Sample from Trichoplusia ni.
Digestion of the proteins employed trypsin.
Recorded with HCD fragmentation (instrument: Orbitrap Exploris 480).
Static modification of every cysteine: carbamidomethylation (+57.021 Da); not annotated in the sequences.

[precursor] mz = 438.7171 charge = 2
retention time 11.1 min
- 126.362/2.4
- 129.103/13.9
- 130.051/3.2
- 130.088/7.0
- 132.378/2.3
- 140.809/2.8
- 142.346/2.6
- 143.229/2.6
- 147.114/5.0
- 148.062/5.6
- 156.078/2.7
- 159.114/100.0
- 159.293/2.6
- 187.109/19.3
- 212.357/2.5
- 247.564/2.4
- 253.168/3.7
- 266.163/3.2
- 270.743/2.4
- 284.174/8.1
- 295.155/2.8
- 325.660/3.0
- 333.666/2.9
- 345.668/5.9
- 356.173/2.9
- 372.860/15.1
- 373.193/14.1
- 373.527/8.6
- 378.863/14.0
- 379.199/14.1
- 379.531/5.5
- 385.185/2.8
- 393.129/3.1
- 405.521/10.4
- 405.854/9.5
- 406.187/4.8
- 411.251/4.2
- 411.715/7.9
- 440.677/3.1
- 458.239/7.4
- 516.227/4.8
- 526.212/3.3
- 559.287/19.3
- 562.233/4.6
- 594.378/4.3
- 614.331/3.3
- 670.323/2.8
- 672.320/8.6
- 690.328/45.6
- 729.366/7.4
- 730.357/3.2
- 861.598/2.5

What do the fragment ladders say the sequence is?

The neutral mass is 875.420 Da for the 2+ precursor at m/z 438.7171.

In the y series, reading runs from the C-terminus and begins at water plus a proton (19.018):
y1 147.114: +128.096 = K
y2 284.174: +137.060 = H
y4 458.239: +174.065 = maybe S + S
y5 559.287: +101.048 = T
y6 690.328: +131.041 = M
Spacing between the final y ion and MH+: 186.10 = possibly W, or S + V

From these steps alone: {186.10}MT{174.065}HK.

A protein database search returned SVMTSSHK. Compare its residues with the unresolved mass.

186.10 Da is SV, whose residues add up to 186.100.
174.065 Da is SS, whose residues add up to 174.064.
Whole peptide: calculated 875.417 Da, measured 875.420.

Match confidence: 0.98
Interpreted peaks:
129.103	y1-H2O
130.088	y1-NH3
147.114	y1
159.114	a2
187.109	b2
266.163	y2-H2O
284.174	y2
345.668	y6++
458.239	y4
559.287	y5
672.320	y6-H2O
690.328	y6